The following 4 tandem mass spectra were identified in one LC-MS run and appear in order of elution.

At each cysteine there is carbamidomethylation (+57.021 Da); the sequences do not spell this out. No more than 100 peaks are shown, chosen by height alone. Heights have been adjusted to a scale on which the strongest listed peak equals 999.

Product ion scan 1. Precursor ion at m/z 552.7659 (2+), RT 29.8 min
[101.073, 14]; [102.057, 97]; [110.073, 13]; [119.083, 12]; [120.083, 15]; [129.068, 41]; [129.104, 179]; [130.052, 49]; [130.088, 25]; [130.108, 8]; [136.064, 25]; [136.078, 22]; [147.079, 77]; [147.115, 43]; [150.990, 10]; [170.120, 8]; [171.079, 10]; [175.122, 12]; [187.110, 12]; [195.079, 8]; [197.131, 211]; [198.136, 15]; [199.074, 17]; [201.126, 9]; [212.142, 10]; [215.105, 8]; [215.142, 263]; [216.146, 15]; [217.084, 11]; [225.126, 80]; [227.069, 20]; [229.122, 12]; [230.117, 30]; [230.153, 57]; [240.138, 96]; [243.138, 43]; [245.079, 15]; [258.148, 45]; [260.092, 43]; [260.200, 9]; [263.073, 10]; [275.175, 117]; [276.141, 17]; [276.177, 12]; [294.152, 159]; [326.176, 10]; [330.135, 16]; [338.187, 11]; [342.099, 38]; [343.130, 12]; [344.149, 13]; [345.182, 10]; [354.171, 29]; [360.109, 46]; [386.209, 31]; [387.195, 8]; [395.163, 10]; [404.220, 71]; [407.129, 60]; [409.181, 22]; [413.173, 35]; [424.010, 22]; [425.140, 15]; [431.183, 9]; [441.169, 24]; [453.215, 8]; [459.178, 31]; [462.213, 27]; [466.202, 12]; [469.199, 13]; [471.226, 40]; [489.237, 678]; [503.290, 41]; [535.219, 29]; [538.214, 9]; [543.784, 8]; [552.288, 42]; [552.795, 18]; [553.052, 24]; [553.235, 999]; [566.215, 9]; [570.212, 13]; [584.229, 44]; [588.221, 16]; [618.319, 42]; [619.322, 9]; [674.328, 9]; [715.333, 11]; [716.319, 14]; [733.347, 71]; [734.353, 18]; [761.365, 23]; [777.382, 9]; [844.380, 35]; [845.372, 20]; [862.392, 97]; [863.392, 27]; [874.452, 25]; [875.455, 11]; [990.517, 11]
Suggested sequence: EIEDDVEKQ
Match confidence: 99%
Precursor error: +17.2 ppm; Protein: Adapter protein MecA (mecA, A0A1D2L7U5); Position in protein: 102-110
Assigned peaks:
imm. Q	101.073
a1	102.057
y1-H2O	129.068
y1-NH3	130.052
y1	147.079
a2	215.142
a2 isotope	216.146
b2-H2O	225.126
b2	243.138
y2-NH3	258.148
y2	275.175
y2 isotope	276.177
internal DDV	330.135
internal EDD-H2O	342.099
internal DVE	344.149
b3-H2O	354.171
internal EDD	360.109
y3-H2O	386.209
y3-NH3	387.195
y3	404.220
internal EDDV	459.178
b4-H2O	469.199
y4	503.290
b5-H2O	584.229
y5	618.319
y5 isotope	619.322
y6-H2O	715.333
y6-NH3	716.319
y6	733.347
y6 isotope	734.353
y7-H2O	844.380
y7-NH3	845.372
y7	862.392
y7 isotope	863.392

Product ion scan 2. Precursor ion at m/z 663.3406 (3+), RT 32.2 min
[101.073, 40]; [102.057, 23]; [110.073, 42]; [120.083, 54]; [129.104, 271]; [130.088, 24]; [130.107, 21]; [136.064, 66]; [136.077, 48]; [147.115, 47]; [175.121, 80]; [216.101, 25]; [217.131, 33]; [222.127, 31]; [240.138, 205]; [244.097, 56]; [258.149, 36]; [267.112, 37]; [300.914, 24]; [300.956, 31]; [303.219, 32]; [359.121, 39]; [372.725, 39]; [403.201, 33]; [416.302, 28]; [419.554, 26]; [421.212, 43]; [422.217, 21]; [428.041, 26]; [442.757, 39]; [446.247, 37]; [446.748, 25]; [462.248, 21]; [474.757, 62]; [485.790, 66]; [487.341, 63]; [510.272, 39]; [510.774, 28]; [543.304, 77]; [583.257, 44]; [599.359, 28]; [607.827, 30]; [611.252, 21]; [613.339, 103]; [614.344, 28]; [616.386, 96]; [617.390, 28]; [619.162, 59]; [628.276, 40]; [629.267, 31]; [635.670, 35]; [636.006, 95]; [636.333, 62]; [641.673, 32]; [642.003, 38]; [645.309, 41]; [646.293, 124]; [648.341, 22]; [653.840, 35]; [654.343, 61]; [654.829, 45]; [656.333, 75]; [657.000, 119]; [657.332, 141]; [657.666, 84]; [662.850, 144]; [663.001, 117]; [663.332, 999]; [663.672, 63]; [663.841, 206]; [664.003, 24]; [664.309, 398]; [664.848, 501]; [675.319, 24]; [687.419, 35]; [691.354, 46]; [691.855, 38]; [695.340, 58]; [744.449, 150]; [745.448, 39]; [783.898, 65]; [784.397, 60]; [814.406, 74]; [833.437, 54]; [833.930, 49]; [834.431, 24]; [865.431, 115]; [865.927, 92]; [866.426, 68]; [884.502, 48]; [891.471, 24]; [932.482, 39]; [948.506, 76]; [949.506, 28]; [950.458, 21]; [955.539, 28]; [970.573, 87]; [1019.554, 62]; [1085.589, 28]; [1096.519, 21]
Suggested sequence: EKYGQSFQAGM[Oxidation]GAEAIKR with an M+1 precursor
Match confidence: 99%
Protein: DNA-directed RNA polymerase subunit beta' (rpoC, P77839); Position in protein: 160-177
Assigned peaks:
imm. Q	101.073
a1	102.057
imm. F	120.083
imm. Y	136.077
y1	175.121
b2-H2O	240.138
b2	258.149
y2	303.219
y7++	372.725
b3-H2O	403.201
y3	416.302
b3	421.212
b3 isotope	422.217
y9-CH4SO++	442.757
y8++	446.247
y8++ isotope	446.748
y9++	474.757
y4	487.341
y10++	510.272
y10++ isotope	510.774
y5-NH3	599.359
y5	616.386
y5 isotope	617.390
precursor-CH4SO+++	641.673
precursor-CH4SO+++ isotope	642.003
precursor-H2O+++	657.000
precursor-H2O+++ isotope	657.332
precursor-H2O+++ 2nd isotope	657.666
precursor+++	663.001
precursor+++ isotope	663.332
precursor+++ 2nd isotope	663.672
precursor+++ 3rd isotope	664.003
b6-H2O	675.319
y6	687.419
y13++	691.354
y13++ isotope	691.855
y7	744.449
y7 isotope	745.448
y15++	783.898
y15++ isotope	784.397
y16-CH4SO++	833.437
y16++	865.431
y16++ isotope	865.927
y16++ 2nd isotope	866.426
y9-CH4SO	884.502
y8	891.471
y9	948.506
y9 isotope	949.506
b8-H2O	950.458
y10-CH4SO	955.539
y10	1019.554
b10	1096.519

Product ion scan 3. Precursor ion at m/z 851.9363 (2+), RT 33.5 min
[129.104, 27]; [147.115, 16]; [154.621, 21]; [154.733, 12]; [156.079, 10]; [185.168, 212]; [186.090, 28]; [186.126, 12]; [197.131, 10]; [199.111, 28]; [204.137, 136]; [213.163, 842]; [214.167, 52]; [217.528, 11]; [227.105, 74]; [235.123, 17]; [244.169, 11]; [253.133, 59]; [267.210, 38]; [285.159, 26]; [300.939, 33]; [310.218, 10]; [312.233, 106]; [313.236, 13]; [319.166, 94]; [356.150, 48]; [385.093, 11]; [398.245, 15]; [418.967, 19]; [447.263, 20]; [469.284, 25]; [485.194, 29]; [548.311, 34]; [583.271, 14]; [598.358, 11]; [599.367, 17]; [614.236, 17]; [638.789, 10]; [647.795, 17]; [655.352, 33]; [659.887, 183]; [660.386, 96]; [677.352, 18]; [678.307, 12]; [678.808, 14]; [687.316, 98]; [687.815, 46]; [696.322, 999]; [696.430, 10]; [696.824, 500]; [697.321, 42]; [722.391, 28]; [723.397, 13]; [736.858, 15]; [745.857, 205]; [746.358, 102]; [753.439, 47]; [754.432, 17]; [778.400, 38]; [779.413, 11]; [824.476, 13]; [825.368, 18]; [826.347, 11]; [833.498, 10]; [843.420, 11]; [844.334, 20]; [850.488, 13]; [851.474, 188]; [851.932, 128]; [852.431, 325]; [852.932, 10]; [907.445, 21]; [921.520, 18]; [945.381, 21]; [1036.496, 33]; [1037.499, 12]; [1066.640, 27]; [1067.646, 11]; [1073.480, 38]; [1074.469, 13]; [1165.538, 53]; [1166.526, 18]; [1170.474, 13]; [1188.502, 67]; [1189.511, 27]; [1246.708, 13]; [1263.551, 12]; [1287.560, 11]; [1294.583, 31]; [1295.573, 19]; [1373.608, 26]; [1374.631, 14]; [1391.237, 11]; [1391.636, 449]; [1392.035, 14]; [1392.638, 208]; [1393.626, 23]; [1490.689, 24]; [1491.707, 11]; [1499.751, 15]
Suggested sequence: VLVPEEEETETKN[Deamidated]GK
Match confidence: 99%
Precursor error: +15.9 ppm; Protein: Transcription termination/antitermination protein NusG (nusG, A0A1D2L4X2); Position in protein: 38-52
Assigned peaks:
y1-H2O	129.104
y1	147.115
a2	185.168
y2-H2O	186.126
internal VP	197.131
internal PE-CO	199.111
y2	204.137
b2	213.163
b2 isotope	214.167
internal PE	227.105
internal LVP	310.218
b3	312.233
b3 isotope	313.236
y3	319.166
internal PEE	356.150
y4	447.263
internal PEEE	485.194
y5	548.311
y10++	583.271
internal PEEEE	614.236
y11-H2O++	638.789
y11++	647.795
y6	677.352
y12-H2O++	687.316
y12-H2O++ isotope	687.815
y12++	696.322
y12++ isotope	696.824
y12++ 2nd isotope	697.321
y13-H2O++	736.858
y13++	745.857
y13++ isotope	746.358
y7	778.400
precursor-NH3++	843.420
precursor++	851.932
y8	907.445
y9	1036.496
y9 isotope	1037.499
y10	1165.538
y11	1294.583
y12	1391.636
y12 isotope	1392.638

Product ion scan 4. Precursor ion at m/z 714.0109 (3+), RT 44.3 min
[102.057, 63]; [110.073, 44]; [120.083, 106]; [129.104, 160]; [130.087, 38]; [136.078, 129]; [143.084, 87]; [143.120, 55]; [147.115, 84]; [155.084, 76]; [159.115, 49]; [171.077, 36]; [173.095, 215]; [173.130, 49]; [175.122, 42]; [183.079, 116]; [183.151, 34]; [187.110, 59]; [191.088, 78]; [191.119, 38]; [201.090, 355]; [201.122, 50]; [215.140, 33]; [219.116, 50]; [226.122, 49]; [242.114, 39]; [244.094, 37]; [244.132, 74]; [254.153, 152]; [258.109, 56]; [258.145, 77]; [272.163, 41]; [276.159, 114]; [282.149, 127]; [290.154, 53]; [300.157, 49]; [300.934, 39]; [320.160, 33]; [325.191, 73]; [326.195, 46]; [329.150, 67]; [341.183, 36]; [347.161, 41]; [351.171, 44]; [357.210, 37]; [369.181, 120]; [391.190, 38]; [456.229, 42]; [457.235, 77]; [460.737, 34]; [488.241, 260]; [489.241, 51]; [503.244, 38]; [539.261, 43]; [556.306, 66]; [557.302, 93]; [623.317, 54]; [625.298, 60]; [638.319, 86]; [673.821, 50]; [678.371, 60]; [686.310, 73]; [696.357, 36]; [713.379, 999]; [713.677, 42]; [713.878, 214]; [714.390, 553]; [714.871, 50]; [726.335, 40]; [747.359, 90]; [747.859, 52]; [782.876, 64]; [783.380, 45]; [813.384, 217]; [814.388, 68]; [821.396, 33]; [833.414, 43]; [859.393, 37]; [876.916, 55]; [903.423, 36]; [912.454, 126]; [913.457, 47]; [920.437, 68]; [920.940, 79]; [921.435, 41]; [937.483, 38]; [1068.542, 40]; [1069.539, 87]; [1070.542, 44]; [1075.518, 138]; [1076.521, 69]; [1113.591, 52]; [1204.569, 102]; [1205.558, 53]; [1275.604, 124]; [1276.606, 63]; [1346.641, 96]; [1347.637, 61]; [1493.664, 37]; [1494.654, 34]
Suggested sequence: EAVSSTAFAAEYVSTHPDEK with an M+1 precursor
Match confidence: 99%
Protein: Prephenate dehydratase (pheA, A0A1D2L6V8); Position in protein: 126-145
Assigned peaks:
a1	102.057
imm. H	110.073
imm. F	120.083
y1-H2O	129.104
y1-NH3	130.087
imm. Y	136.078
internal AA	143.084
y1	147.115
internal VS-CO	159.115
a2	173.095
b2-H2O	183.079
internal VS	187.110
internal AF-CO	191.119
b2	201.090
internal AF	219.116
y2-H2O	258.145
a3	272.163
y2	276.159
b3-H2O	282.149
internal AFA	290.154
b3	300.157
internal SSTA	347.161
b4-H2O	369.181
y3	391.190
y4	488.241
y4 isotope	489.241
y5	625.298
y12++	673.821
precursor+++	713.677
y13++	747.359
y13++ isotope	747.859
y14++	782.876
y14++ isotope	783.380
y7	813.384
y7 isotope	814.388
y15++	833.414
y16++	876.916
y8	912.454
y8 isotope	913.457
y17++	920.437
y17++ isotope	920.940
y17++ 2nd isotope	921.435
y9	1075.518
y9 isotope	1076.521
y10	1204.569
y11	1275.604
y11 isotope	1276.606
y12	1346.641
y12 isotope	1347.637

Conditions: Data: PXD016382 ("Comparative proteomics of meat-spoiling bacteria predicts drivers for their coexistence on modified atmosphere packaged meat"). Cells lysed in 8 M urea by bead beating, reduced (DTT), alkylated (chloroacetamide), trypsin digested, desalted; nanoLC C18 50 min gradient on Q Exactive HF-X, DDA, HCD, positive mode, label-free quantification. Recorded for this sample: material: bacterial cells; medium: meat simulation medium; time: exponential growth phase. Enzyme: trypsin. Instrument used: Q Exactive HF-X. Fragmentation used: HCD.